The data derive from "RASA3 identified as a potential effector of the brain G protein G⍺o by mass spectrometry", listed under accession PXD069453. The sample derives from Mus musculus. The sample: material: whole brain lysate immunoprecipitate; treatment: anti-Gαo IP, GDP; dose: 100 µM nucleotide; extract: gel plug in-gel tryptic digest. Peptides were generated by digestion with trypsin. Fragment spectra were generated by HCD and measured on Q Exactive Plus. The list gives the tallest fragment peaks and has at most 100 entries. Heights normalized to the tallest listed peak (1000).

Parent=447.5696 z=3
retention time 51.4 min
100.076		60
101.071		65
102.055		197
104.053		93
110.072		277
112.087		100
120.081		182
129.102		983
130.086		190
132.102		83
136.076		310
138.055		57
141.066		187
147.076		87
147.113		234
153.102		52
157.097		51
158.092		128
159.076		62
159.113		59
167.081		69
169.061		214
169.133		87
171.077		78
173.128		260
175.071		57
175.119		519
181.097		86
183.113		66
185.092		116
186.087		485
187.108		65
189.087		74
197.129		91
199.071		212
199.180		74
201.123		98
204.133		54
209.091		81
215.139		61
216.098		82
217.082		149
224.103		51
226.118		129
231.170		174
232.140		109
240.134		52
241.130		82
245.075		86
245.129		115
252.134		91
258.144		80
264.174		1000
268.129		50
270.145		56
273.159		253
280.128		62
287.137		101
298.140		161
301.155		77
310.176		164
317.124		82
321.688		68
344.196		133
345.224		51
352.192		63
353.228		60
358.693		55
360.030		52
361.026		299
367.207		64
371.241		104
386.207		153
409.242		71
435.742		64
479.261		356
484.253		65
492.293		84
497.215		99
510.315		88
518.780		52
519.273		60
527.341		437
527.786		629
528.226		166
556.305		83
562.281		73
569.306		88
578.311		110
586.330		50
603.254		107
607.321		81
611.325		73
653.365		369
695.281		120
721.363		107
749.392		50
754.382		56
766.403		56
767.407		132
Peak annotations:
- 175.119: y(1) +R
- 527.341: y(4) +PVR
- 264.174: y(4) 2+
- 321.688: y(5) 2+ +D
- 386.207: y(6) 2+ +E
- 435.742: y(7) 2+ +V
- 479.261: y(8) 2+ +S
- 527.786: y(9) 2+ +P
- 352.192: y(9) 3+
- 578.311: y(10) 2+ +T
- 186.087: b(2) +AN
- 287.137: b(3) +T
- 510.315: y(4)-NH3
- 754.382: y(6)-NH3
- 518.780: y(9)-H2O 2+
- 519.273: y(9)-NH3 2+
- 569.306: y(10)-H2O 2+
- 169.061: b(2)-NH3
- 158.092: a(2)
- 353.228: int. PVR
- 528.226: int. PSVED
- 102.055: immonium E
- 112.087: immonium R-NH3
Assignment: ANTPSVEDPVRR
Conf.: very strong
Modified residues: none | Formula: C55H93N19O20 | Monoisotopic mass: 1339.6844 Da | Precursor error: +1.9 ppm | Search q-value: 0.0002 | Source protein: Phospholipid phosphatase-related protein type 4 (Plppr4, Q7TME0) | Position in protein: 421-432 | Order not shown by the fragments: A1-N2, P9-R11